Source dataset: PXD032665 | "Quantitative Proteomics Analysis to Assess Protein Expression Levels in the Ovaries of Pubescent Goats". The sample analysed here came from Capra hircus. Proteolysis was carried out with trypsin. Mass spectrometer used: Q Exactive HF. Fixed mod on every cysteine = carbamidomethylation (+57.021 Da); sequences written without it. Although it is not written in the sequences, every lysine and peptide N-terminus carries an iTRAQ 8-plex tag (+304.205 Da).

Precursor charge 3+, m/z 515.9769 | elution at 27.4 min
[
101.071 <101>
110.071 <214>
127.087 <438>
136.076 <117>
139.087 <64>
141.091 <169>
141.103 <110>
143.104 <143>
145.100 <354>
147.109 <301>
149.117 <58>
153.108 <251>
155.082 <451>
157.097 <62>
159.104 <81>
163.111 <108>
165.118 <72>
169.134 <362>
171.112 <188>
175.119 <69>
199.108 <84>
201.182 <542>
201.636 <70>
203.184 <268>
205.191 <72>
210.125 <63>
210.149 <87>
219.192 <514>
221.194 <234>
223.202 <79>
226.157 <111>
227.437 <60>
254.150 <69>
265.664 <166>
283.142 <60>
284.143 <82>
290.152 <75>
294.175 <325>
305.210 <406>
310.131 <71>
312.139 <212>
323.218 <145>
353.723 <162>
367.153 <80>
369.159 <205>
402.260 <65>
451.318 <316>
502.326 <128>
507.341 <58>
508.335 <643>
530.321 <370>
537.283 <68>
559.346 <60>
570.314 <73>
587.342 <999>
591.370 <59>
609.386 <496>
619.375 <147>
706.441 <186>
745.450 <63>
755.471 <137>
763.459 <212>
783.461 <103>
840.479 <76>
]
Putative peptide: PQGPVGPTGK
Reliability: 99%
Formula: C55[13C]14H116N18[15N]2O19
Precursor error: -3.1 ppm
Share of listed intensity explained: 39%
Cleavages seen: 8 of 9
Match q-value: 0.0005
Neutral mass: 1544.909 Da
Ion assignments:
101.071: immonium Q
254.150: internal GPV
305.210: whole tag
353.723: y4^2+
402.260: b1
451.318: y1
502.326: a2
508.335: y2
530.321: b2
559.346: a3
570.314: b3-NH3
587.342: b3
591.370: y3-H2O
609.386: y3
706.441: y4
745.450: y5-H2O
755.471: a5
763.459: y5
783.461: b5
840.479: b6